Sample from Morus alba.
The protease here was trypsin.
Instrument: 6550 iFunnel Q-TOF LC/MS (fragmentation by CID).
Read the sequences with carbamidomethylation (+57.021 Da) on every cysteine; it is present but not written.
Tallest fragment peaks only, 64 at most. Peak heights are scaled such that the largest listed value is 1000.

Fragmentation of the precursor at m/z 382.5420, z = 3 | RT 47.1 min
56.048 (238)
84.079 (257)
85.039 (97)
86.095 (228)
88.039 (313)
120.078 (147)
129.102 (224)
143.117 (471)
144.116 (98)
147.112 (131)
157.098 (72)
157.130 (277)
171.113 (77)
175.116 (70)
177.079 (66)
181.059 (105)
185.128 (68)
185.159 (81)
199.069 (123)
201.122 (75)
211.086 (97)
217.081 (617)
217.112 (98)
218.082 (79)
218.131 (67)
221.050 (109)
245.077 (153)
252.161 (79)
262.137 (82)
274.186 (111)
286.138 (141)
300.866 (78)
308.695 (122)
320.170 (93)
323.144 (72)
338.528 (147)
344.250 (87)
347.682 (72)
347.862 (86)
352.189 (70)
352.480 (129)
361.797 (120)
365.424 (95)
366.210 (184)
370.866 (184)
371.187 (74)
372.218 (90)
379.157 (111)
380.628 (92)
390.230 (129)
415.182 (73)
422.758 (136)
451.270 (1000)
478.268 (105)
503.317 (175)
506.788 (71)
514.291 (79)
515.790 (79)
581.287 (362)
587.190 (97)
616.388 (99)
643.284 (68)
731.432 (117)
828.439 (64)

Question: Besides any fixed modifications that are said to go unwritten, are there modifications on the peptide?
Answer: Negative.

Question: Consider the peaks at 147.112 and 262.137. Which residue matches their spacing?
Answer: The gap comes to 115.025. The residue that fits is aspartate (D), residue mass 115.027.

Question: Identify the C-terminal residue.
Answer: Residue: lysine (K).

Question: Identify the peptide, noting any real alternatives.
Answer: {"DEGIDLLKDK": "very high"}

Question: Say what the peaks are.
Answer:
- imm. K-NH3, 84.079
- imm. L/I, 86.095
- a1, 88.039
- y1-H2O, 129.102
- y1, 147.112
- a2, 217.081
- b2, 245.077
- y4++, 252.161
- y2, 262.137
- internal-GID, 286.138
- y6++, 366.210
- y3-H2O, 372.218
- y3, 390.230
- b4, 415.182
- y7++, 422.758
- y8++, 451.270
- y4, 503.317
- y9-H2O++, 506.788
- y9++, 515.790
- y5, 616.388
- b6, 643.284
- y6, 731.432

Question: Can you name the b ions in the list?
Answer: b2, b4 and b6.

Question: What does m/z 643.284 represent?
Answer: The peak at m/z 643.284 belongs to b6, i.e. the first 6 residues (DEGIDL), charge 1+.